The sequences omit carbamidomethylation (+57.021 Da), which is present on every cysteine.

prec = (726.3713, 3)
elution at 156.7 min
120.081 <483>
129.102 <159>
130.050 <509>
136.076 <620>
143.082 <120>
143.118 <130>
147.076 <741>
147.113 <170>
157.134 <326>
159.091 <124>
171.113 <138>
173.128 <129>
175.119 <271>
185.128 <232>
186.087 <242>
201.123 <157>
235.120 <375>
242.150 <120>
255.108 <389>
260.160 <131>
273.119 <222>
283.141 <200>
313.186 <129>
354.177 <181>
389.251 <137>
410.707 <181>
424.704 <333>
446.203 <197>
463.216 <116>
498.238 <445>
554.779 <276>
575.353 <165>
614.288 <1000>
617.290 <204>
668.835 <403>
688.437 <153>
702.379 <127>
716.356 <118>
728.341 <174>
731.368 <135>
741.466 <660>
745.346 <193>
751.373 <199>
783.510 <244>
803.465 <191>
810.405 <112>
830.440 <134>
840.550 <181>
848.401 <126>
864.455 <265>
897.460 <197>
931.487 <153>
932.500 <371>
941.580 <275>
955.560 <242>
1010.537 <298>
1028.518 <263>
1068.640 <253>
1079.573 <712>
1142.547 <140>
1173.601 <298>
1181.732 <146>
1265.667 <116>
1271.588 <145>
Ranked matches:
  GRLDNGQVGLYPANYVEAIQ, 90%
Modified residues: none | Mass error: +0.4 ppm | Bond coverage: 5 of 19 | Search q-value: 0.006 | Protein: Protein kinase C and casein kinase substrate in neurons protein 2 (PACSIN2, Q9UNF0) | Neutral mass: 2176.092 Da | Stretches of unproven order: G1-G9, P12-A18
Annotated peaks: 130.050 -> y1-NH3, 136.076 -> immonium Y, 147.076 -> y1, 242.150 -> y2-H2O, 260.160 -> y2, 313.186 -> y3-H2O, 897.460 -> b9, 1010.537 -> b10, 1173.601 -> b11

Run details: The biological source of the sample is Homo sapiens. Sample conditions: strain: SUM159; material: cancer cells; resistance: MZ1-resistant; extract: total proteome. Protease: trypsin. Fragmented using HCD.